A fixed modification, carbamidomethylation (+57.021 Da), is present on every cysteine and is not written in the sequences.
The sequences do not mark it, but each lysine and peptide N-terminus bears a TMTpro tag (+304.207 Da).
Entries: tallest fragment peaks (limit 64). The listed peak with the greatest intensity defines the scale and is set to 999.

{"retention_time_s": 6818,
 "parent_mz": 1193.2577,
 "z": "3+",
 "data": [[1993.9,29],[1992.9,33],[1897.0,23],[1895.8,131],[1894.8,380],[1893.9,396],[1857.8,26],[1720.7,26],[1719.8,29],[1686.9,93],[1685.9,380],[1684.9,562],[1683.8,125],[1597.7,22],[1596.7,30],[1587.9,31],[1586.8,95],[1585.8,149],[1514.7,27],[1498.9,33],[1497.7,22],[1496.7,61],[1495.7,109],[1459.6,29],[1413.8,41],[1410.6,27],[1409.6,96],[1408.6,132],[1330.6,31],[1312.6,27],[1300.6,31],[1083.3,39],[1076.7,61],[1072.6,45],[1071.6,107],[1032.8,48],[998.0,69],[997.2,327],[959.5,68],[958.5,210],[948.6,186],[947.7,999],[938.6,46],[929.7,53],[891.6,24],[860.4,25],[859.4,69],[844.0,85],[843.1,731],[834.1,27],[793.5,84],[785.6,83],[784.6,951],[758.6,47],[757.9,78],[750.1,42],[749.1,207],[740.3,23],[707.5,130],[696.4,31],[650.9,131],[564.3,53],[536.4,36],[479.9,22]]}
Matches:
1) EFDYVINDLTAVPISTSPEEDSTWEFLR [0.99]
Mods: only the fixed ones; Molecular formula: C156[13C]7H242N34[15N]2O54; Precursor error: +1.1 ppm; Matched intensity: 60%; Backbone bonds with an ion: 14 of 27; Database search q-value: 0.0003; Precursor neutral mass: 3576.751 Da
Annotated peaks: y4+ 564.3 | b8++ 650.9 | b3+ 696.4 | b9++ 707.5 | b11++ 793.5 | b4+ 859.4 | b4+ 13C 860.4 | y16++ 947.7 | b5+ 958.5 | b5+ 13C 959.5 | y17++ 997.2 | y18++ 1032.8 | b6+ 1071.6 | b6+ 13C 1072.6 | b17-H2O++ 1076.7 | b8+ 1300.6 | y11+ 1408.6 | y11+ 13C 1409.6 | b9+ 1413.8 | y12+ 1495.7 | b10+ 1514.7 | b11+ 1585.8 | b11+ 13C 1586.8 | y13+ 1596.7 | y13+ 13C 1597.7 | y14+ 1683.8 | b12+ 1684.9 | b12+ 13C 1685.9 | y16+ 1893.9 | y16+ 13C 1894.8 | y17+ 1992.9 | y17+ 13C 1993.9

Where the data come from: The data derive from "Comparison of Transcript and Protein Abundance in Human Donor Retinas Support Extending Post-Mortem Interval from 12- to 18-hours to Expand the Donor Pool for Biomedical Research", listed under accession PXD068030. Source organism: Homo sapiens. Conditions of this sample: material: retina (macular punch inferior to fovea); mixed in multiplex: post-mortem interval 12 h and 18 h, 7 donors; fraction: high pH fraction 25% acetonitrile. Digestion of the proteins employed trypsin. Acquisition: CID on Orbitrap Eclipse. Fragments were measured at unit resolution, so match them within 0.5 m/z.